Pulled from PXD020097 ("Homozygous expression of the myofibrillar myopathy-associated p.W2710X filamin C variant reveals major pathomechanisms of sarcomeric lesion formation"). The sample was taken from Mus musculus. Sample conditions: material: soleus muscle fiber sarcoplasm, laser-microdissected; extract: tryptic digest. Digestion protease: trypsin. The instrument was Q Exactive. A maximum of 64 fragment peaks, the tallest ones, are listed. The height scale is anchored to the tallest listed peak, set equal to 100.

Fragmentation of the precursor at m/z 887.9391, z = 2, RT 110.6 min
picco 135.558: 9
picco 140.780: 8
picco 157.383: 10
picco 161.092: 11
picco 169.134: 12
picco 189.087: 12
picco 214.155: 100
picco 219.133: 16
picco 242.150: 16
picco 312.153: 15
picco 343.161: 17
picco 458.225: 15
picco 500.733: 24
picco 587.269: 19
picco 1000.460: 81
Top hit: [+57.0215]-AISEELDNALNDITSL (confidence 35%)
Identified fragments:
  161.092 int. TS-CO
  189.087 int. TS
  214.155 a2
  219.133 y2
  242.150 b2
  343.161 int. LDN
  458.225 b4
  587.269 b5
  1000.460 b9